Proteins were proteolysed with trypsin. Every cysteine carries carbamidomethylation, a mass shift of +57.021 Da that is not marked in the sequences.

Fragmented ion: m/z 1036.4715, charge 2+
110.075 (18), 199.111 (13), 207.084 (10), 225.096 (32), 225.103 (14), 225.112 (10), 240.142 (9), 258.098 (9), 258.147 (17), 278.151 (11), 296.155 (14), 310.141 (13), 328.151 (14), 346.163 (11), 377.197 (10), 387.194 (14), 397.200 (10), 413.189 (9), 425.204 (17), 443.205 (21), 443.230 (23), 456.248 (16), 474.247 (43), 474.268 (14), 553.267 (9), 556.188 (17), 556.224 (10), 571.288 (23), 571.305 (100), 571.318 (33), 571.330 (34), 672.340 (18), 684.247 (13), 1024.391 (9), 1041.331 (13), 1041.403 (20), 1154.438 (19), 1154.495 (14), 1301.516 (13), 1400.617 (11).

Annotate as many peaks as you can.
y3 = 377.197; y4 = 474.247; y5 = 571.305; y6 = 672.340; b2 = 225.096; b5 = 556.188; b6 = 684.247; b9 = 1041.403; b10 = 1154.438; b11 = 1301.516; b12 = 1400.617; y2-H2O = 258.147; y4-H2O = 456.248; b2-H2O = 207.084; internal-TPP = 296.155; internal-PTE = 328.151; internal-TPPT = 397.200; internal-NLFV = 474.268

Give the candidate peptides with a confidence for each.
  HSSEDQENNLFVTPPTEK | 0.99

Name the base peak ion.
The annotation at m/z 571.305 is y5, which stands for the last 5 residues (PPTEK), charge 1+.

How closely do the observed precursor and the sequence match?
The calculated m/z comes out at 1036.4820, for an error of -10.1 ppm.

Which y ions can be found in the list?
y3, y4, y5 and y6.